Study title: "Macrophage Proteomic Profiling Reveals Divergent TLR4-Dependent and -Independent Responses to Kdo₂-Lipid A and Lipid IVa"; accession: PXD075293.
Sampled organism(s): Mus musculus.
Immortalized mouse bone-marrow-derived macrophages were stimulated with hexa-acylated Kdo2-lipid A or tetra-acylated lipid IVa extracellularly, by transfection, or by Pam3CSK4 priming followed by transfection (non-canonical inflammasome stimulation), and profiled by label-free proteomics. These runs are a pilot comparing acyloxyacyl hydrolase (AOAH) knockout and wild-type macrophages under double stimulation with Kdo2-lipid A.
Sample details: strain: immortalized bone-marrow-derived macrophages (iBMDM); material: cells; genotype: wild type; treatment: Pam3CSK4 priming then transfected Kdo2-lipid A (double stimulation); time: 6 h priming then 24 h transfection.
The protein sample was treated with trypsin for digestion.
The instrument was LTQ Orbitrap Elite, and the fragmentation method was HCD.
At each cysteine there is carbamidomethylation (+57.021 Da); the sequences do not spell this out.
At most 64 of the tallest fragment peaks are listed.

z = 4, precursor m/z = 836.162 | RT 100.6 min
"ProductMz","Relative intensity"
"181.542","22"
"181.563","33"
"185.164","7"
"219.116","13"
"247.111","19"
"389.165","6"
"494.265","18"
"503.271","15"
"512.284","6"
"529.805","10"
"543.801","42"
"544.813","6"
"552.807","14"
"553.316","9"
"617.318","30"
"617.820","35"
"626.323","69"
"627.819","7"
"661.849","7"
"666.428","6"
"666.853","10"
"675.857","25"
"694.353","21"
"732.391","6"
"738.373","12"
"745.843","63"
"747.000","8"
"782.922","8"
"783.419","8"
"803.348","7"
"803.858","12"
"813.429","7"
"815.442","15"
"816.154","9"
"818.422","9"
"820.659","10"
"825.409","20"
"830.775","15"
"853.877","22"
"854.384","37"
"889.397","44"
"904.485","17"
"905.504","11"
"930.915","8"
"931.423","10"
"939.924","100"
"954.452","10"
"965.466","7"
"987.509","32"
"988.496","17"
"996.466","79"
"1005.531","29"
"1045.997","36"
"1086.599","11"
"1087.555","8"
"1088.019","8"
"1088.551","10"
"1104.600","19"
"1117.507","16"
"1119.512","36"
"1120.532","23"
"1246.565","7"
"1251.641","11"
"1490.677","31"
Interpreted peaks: 219.116 VM[+15.9949]-CO internal, 247.111 VM[+15.9949] internal, 389.165 TATD internal, 494.265 y4-H2O, 503.271 b10²⁺, 512.284 y4, 543.801 b11-H2O²⁺, 552.807 b11²⁺, 617.318 b12-H2O²⁺, 617.820 b12-H2O²⁺+i, 626.323 b12²⁺, 666.853 b13-H2O²⁺, 675.857 b13²⁺, 694.353 b7, 732.391 b14²⁺, 738.373 y6, 745.843 y12²⁺, 782.922 b15²⁺, 783.419 b15²⁺+i, 803.348 y13²⁺, 825.409 y7, 853.877 y14²⁺, 854.384 y14²⁺+i, 889.397 y15²⁺, 904.485 b9, 930.915 y16-H2O²⁺, 931.423 y16-H2O²⁺+i, 939.924 y16²⁺, 954.452 y8, 996.466 y17²⁺, 1005.531 b10, 1045.997 y18²⁺, 1086.599 b11-H2O, 1104.600 b11, 1117.507 y9, 1119.512 y19²⁺, 1246.565 y10, 1251.641 b12, 1490.677 y12
ID: GAVLHSEPLTVM[+15.9949]VLTATDPFEYESPEHEVK
Confidence in the match: very high
PTMs: oxidation on M12
Elemental formula: C149H229N35O50S
Backbone bonds with an ion: 17 of 29
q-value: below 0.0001
Observed mass: 3340.619 Da
Residues the ladder does not order: G1-E7, P8-L9, P19-F20, P25-E26, H27-K30